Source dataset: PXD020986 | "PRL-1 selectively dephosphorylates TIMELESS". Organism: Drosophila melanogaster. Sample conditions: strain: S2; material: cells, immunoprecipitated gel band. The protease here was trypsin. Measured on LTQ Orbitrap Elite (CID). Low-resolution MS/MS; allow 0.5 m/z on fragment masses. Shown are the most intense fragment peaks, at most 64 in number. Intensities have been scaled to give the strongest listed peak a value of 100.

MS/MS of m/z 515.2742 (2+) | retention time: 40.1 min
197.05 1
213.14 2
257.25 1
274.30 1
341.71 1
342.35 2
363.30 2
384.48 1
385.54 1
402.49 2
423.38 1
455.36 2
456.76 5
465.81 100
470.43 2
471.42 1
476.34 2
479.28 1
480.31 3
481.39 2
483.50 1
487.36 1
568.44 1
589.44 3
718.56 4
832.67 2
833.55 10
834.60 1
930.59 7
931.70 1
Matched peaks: y3 (363.30) | y5 (589.44) | y6 (718.56) | y7 (833.55) | y8 (930.59) | y8²⁺ (465.81) | y8-H2O²⁺ (456.76) | y7 iso1 (834.60) | y8 iso1 (931.70)
Candidate: VPDEILSQ[Deamidated]K
Estimated probability: 0.95
Modified residues: deamidation on Q8
Theoretical neutral mass: 1028.5390 Da
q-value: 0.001
Protein's organism: Drosophila melanogaster